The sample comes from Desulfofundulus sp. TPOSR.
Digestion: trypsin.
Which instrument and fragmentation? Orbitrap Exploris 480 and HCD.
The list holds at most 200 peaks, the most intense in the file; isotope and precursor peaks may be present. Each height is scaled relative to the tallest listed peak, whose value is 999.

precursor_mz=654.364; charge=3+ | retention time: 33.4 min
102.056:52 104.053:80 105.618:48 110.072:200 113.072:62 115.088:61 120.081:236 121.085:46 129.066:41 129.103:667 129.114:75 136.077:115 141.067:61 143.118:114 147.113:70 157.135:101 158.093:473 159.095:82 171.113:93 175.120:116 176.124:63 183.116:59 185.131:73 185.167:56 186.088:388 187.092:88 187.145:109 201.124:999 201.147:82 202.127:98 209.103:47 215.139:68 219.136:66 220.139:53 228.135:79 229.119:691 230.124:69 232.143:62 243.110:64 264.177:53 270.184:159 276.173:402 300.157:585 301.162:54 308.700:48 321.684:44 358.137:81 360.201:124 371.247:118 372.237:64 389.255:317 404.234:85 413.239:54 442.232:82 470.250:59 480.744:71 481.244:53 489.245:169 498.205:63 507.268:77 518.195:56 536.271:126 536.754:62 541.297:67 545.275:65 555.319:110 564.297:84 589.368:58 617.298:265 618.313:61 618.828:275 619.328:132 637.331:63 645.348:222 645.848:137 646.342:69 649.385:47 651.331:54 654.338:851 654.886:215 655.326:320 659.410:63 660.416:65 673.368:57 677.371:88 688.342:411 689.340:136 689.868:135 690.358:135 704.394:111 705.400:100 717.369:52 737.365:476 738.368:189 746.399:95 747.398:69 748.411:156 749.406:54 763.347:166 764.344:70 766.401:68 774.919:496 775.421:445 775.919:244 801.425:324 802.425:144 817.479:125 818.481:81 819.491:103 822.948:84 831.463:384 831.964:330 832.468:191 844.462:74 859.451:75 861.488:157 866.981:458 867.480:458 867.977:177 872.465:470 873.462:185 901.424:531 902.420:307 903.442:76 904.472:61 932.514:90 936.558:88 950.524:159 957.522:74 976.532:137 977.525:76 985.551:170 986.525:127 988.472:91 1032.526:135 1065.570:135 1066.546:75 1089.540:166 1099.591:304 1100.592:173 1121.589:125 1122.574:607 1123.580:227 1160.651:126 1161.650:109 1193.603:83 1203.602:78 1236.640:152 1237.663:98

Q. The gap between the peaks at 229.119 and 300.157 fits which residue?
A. With a residue mass of 71.037, alanine (A) matches the gap of 71.038.

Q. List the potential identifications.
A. DLALGLAAHNIALAQEQGR (fairly confident)

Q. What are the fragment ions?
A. 102.056 = E immonium; 110.072 = H immonium; 129.114 = R immonium; 143.118 = LG-CO internal; 157.135 = LA-CO internal; 158.093 = y(1)-NH3; 159.095 = y(1)-NH3 iso1; 171.113 = LG internal; 175.120 = y(1); 185.131 = LA internal; 186.088 = QG internal; 187.092 = QG internal iso1; 201.124 = a(2); 202.127 = a(2) iso1; 209.103 = AH internal; 228.135 = NI internal; 229.119 = b(2); 230.124 = b(2) iso1; 232.143 = y(2); 300.157 = b(3); 301.162 = b(3) iso1; 360.201 = y(3); 413.239 = b(4); 442.232 = LAQE internal; 489.245 = y(4); 541.297 = y(10)-H2O^2; 617.298 = y(5); 618.828 = y(11)^2; 619.328 = y(11)^2 iso1; 645.348 = y(12)-H2O^2; 645.848 = y(12)-H2O^2 iso1; 688.342 = y(6); 689.340 = y(6) iso1; 689.868 = y(13)^2; 766.401 = y(15)-NH3^2; 774.919 = y(15)^2; 775.421 = y(15)^2 iso1; 775.919 = y(15)^2 iso2; 801.425 = y(7); 802.425 = y(7) iso1; 822.948 = y(16)-NH3^2; 831.463 = y(16)^2; 831.964 = y(16)^2 iso1; 832.468 = y(16)^2 iso2; 866.981 = y(17)^2; 867.480 = y(17)^2 iso1; 867.977 = y(17)^2 iso2; 872.465 = y(8); 873.462 = y(8) iso1; 976.532 = b(10); 985.551 = y(9); 1099.591 = y(10); 1100.592 = y(10) iso1; 1160.651 = b(12); 1161.650 = b(12) iso1; 1236.640 = y(11)

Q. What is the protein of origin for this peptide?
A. Heterodisulfide reductase subunit B (GFC01_04330, A0A6N7IPH3, Desulfofundulus thermobenzoicus), residues 53 to 71; the same sequence is also encoded elsewhere (other genes: 1).